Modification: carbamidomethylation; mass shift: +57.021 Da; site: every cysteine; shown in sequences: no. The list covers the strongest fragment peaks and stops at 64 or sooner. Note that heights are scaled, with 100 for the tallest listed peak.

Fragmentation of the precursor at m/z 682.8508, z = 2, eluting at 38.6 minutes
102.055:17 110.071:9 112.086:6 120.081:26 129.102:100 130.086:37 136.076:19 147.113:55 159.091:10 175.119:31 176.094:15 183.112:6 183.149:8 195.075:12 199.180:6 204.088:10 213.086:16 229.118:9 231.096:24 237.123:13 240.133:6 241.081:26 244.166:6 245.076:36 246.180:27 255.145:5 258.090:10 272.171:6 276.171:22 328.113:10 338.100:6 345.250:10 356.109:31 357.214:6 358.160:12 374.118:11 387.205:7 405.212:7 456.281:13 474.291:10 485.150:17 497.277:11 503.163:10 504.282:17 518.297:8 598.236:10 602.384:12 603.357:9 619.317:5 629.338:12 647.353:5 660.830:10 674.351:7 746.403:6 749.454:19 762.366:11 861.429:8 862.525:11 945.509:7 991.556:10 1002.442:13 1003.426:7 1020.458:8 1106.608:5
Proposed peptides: {"EEDEIFKEVVK": "near certain, 99%"}
Molecular formula: C61H97N13O22 | Theoretical neutral mass: 1363.6871 Da | Error: -0.0 ppm | Intensity explained: 66% | Observed mass: 1363.687 Da | Order not fixed by the main ion series: none
Explained peaks:
  102.055 a1
  120.081 immonium F
  129.102 y1-H2O
  130.086 y1-NH3
  147.113 y1
  229.118 internal EV
  231.096 a2
  241.081 b2-H2O
  245.076 internal ED
  246.180 y2
  276.171 internal FK
  345.250 y3
  356.109 b3-H2O
  357.214 internal KEV
  358.160 internal DEI
  374.118 b3
  387.205 internal FKE-H2O
  405.212 internal FKE
  456.281 y4-H2O
  474.291 y4
  485.150 b4-H2O
  503.163 b4
  504.282 internal FKEV
  518.297 internal EIFK
  598.236 b5-H2O
  602.384 y5
  749.454 y6
  1002.442 b8-H2O
  1003.426 b8-NH3
  1020.458 b8
  1106.608 y9

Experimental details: Recorded for this sample: run type: standard. Fragmentation mode: HCD. Origin: chemical peptide synthesis.